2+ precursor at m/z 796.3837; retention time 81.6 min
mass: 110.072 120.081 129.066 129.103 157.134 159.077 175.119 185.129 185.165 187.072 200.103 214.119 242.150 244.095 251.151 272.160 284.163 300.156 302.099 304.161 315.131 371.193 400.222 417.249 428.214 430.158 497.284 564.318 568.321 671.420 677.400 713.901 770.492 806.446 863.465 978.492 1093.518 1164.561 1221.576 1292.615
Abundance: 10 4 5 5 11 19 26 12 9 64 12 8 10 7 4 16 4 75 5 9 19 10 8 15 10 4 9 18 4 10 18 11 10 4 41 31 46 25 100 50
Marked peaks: 175.12 y1 | 304.16 y2 | 417.25 y3 | 564.32 y4 | 677.40 y5 | 806.45 y6 | 863.47 y7 | 978.49 y8 | 1093.52 y9 | 1164.56 y10 | 1221.58 y11 | 1292.62 y12 | 187.07 b2 | 300.16 b3 | 371.19 b4 | 428.21 b5 | 400.22 y3-NH3 | 159.08 a2 | 272.16 a3 | 129.07 int(AG) | 157.13 int(AL-CO) | 185.13 int(AL) | 200.10 int(AGA) | 242.15 int(LAG) | 244.10 int(GAD) | 302.10 int(ADD) | 315.13 int(AGAD) | 120.08 imm F
Candidate: DALAGADDGELFLER (confidence 99%)
PTMs: none
Error: +0.2 ppm
Bond coverage: 13 of 14
Observed mass: 1590.753 Da
Order not shown by the fragments: D1-A2

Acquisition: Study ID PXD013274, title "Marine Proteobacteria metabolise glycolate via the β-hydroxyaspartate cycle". The sample material stems from Paracoccus denitrificans PD1222. Mid-exponential cells in minimal medium with succinate or glycolate; SDS lysis with heat and sonication, TCEP reduction, iodoacetamide alkylation, SP3 cleanup, trypsin digestion, C18 desalting; LC-MS/MS on Q Exactive. Recorded for this sample: strain: PD1222; material: cells; time: mid-exponential phase; extract: SDS lysate, tryptic peptides (SP3). Protease for the digest: trypsin. Mass spectrometer: Q Exactive.